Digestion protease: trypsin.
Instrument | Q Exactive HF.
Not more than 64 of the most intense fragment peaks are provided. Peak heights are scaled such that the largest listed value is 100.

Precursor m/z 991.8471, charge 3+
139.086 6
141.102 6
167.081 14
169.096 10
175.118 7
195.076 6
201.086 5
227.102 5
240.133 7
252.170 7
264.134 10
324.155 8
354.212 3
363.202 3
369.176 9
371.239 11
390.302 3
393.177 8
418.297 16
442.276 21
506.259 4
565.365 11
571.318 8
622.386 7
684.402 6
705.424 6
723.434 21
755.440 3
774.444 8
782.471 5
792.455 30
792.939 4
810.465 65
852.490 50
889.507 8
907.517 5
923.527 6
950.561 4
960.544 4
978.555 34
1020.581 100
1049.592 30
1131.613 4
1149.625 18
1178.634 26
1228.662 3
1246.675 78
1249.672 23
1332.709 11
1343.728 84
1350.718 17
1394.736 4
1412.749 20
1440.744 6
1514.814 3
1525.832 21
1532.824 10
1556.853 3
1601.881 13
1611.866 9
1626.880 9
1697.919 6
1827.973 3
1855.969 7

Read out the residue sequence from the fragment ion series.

A neutral mass of 2972.519 Da follows from the precursor at m/z 991.8471 with charge 3+.

The y-ion series, read from the C-terminus, with a start of 19.018 (water plus a proton):
y1 175.118: +156.100 = R
y3 371.239: +196.121 = a gap (could be P + V, in either order)
y4 442.276: +71.037 = A
y5 571.318: +129.042 = E
y6 684.402: +113.084 = L/I
y7 755.440: +71.038 = A
y8 852.490: +97.050 = P
y9 923.527: +71.037 = A
y10 1020.581: +97.054 = P
y11 1149.625: +129.044 = E
y12 1246.675: +97.050 = P
y13 1343.728: +97.053 = P
MH+ minus the last y ion: 1629.80 = an unresolved gap

In the b series, reading runs from the N-terminus and begins at a proton (1.007):
b1 418.297: +417.290 = L/I with the terminal +304.21
b2 565.365: +147.068 = F
b3 622.386: +57.021 = G
b4 723.434: +101.048 = T
b5 810.465: +87.031 = S
b6 907.517: +97.052 = P
b7 978.555: +71.038 = A
b8 1049.592: +71.037 = A
b9 1178.634: +129.042 = E
b10 1249.672: +71.038 = A
b11 1350.718: +101.046 = T

Across the two ladders, b 1350.718 to the complement of y 1343.728: 280.09 = an unresolved gap

These singly charged ions give only part of the sequence: (tmtpro)-LFGTSPAAEAT(280.09 Da)PPEPAPALEA(196.121 Da)R. Mass does not tell L from I, so L stands for either.

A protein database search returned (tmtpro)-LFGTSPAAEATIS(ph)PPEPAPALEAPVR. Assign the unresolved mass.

Gap 280.09 -> IS(ph) (280.082)
Gap 196.121 -> PV (196.121)
Total: 2972.522 Da calculated, 2972.519 Da from the precursor.

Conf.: 0.99
Ions assigned: y1 at 175.118, y3 at 371.239, y4 at 442.276, y5 at 571.318, y6 at 684.402, y7 at 755.440, y8 at 852.490, y9 at 923.527, y10 at 1020.581, y11 at 1149.625, y12 at 1246.675, y13 at 1343.728, b1 at 418.297, b2 at 565.365, b3 at 622.386, b4 at 723.434, b5 at 810.465, b6 at 907.517, b7 at 978.555, b8 at 1049.592, b9 at 1178.634, b10 at 1249.672, b11 at 1350.718, y3-NH3 at 354.212, y11-H2O at 1131.613, y12-H2O at 1228.662, y14-H3PO4 at 1412.749, y15-H3PO4 at 1525.832, y16-H3PO4 at 1626.880, y17-H3PO4 at 1697.919, b4-H2O at 705.424, b5-H2O at 792.455, b6-H2O at 889.507, b7-H2O at 960.544, b11-H2O at 1332.709, b13-H3PO4 at 1532.824, b16-H3PO4 at 1855.969, a1 at 390.302, a5 at 782.471, a7 at 950.561, int PA-CO at 141.102, int PA at 169.096, int AE at 201.086, int PE at 227.102, int PAA at 240.133, int PPE at 324.155, int PAAE at 369.176, int FGTS at 393.177